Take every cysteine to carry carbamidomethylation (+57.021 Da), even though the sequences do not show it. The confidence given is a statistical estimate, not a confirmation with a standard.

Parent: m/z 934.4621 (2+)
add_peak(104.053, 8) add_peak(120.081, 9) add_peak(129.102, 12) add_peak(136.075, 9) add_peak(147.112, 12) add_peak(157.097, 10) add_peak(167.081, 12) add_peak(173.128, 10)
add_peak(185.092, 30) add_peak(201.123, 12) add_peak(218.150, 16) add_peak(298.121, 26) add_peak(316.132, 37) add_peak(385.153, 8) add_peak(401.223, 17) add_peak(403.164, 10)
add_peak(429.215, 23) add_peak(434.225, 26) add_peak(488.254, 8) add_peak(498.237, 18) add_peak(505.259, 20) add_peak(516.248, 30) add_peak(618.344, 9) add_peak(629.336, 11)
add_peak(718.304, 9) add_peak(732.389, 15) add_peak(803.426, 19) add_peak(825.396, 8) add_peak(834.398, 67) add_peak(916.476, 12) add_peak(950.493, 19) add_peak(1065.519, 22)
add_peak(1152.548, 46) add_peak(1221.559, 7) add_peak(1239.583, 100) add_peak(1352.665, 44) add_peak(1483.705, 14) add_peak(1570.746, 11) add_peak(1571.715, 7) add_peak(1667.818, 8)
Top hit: ISPSMLSSDFANLASEAK
Est. probability: 99%
Alternative assignments: none close
Elemental formula: C80H130N20O29S | Precursor mass error: +3.4 ppm | Intensity explained: 91% | Bonds covered: 15 of 17 | Neutral mass: 1866.910 Da
Peaks accounted for: 104.053 M immonium | 120.081 F immonium | 129.102 y1-H2O+ | 147.112 y1+ | 157.097 int(SP-CO) | 167.081 int(SP-H2O) | 173.128 a2+ | 185.092 int(SP) | 201.123 b2+ | 218.150 y2+ | 298.121 int(PSM-H2O) | 316.132 int(PSM) | 403.164 int(SPSM) | 429.215 int(PSML) | 434.225 y4+ | 488.254 a5+ | 498.237 b5-H2O+ | 505.259 y5+ | 516.248 b5+ | 618.344 y6+ | 629.336 b6+ | 732.389 y7+ | 803.426 y8+ | 825.396 y16-H2O++ | 834.398 y16++ | 950.493 y9+ | 1065.519 y10+ | 1152.548 y11+ | 1221.559 y12-H2O+ | 1239.583 y12+ | 1352.665 y13+ | 1483.705 y14+ | 1570.746 y15+

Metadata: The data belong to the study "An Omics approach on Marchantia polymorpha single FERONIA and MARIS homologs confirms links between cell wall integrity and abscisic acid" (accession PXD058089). The sample was taken from Marchantia polymorpha. The sample: run type: fraction series; material: thallus with rhizoids; pooled conditions: Tak-1, Tak-2, Mpfer-1, Mpmri-1; extract: strong cation exchange fractionation; fraction: SCX fraction 8. Digest: trypsin. Note that the data were acquired on Q Exactive Plus with HCD fragmentation.